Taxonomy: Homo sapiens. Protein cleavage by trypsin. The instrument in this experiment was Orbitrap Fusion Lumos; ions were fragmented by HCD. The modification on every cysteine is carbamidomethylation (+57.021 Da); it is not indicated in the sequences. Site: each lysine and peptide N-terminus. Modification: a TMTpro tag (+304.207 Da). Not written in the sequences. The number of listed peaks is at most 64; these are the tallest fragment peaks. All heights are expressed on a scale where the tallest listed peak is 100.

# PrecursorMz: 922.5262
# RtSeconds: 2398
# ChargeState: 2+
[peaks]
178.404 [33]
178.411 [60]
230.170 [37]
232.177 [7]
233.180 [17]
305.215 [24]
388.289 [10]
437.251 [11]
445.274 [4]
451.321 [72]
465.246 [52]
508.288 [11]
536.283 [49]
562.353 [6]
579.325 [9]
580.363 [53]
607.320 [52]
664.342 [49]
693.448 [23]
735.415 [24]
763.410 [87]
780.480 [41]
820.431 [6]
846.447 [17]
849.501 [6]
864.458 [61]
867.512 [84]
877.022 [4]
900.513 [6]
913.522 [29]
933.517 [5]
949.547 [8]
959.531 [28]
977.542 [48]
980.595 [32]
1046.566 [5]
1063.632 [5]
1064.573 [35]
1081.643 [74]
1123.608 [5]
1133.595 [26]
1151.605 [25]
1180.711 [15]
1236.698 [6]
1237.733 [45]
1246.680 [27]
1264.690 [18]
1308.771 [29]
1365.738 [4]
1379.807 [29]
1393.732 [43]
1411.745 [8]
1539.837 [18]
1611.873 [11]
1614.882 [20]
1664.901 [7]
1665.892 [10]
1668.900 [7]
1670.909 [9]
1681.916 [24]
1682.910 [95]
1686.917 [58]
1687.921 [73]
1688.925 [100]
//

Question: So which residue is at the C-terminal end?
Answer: K, lysine.

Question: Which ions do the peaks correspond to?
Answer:
whole tag	305.215
a1	437.251
y1	451.321
b1	465.246
a2	508.288
b2	536.283
y2-H2O	562.353
a3	579.325
y2	580.363
b3	607.320
b4	664.342
y3	693.448
a5	735.415
b5	763.410
y4	780.480
b6-H2O	846.447
y5-H2O	849.501
b6	864.458
y5	867.512
precursor-H2O^2	913.522
a7	949.547
b7-H2O	959.531
b7	977.542
y6	980.595
b8-H2O	1046.566
y7-H2O	1063.632
b8	1064.573
y7	1081.643
a9	1123.608
b9-H2O	1133.595
b9	1151.605
y8	1180.711
a10	1236.698
y9	1237.733
b10-H2O	1246.680
b10	1264.690
y10	1308.771
a11	1365.738
y11	1379.807
b11	1393.732

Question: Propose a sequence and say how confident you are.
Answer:
1. CAAGVTISSIEK - 0.99

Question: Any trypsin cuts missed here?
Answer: None were missed.